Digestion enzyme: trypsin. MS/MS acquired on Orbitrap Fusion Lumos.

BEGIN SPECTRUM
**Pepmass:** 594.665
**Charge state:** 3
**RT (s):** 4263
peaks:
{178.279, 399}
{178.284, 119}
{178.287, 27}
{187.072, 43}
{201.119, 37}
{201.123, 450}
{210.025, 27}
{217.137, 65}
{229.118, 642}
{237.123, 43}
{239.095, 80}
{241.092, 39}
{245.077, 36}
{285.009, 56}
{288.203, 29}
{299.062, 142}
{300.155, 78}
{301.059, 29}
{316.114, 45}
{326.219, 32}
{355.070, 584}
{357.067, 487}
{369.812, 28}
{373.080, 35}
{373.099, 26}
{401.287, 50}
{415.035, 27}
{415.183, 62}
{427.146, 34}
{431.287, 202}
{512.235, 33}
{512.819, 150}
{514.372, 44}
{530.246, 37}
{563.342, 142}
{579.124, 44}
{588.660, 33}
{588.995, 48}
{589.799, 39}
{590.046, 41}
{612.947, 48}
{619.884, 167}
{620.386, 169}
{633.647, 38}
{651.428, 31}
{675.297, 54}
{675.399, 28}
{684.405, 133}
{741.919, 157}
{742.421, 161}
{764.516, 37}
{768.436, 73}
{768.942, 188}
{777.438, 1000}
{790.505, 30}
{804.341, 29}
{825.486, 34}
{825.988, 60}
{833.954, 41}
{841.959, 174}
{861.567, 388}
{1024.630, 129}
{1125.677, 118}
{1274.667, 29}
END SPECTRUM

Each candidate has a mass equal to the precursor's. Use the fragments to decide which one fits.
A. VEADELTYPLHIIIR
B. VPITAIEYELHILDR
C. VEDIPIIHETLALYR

VEADELTYPLHIIIR, option A. The b and y ion matches total 20 for A, 1 for B and 3 for C.

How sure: confident
Ions assigned: {"187.072": "int AD", "201.123": "a2", "229.118": "b2", "245.077": "int DE", "288.203": "y2", "300.155": "b3", "316.114": "int EAD", "326.219": "y5(2+)", "401.287": "y3", "415.183": "b4", "431.287": "y7(2+)", "512.819": "y8(2+)", "514.372": "y4", "563.342": "y9(2+)", "588.660": "prec-18(3+)", "588.995": "prec-17(3+)", "619.884": "y10(2+)", "620.386": "y10(2+) M+1", "651.428": "y5", "675.399": "y11-18(2+)", "684.405": "y11(2+)", "741.919": "y12(2+)", "742.421": "y12(2+) M+1", "764.516": "y6", "768.436": "y13-18(2+)", "777.438": "y13(2+)", "841.959": "y14(2+)", "861.567": "y7", "1024.630": "y8", "1125.677": "y9"}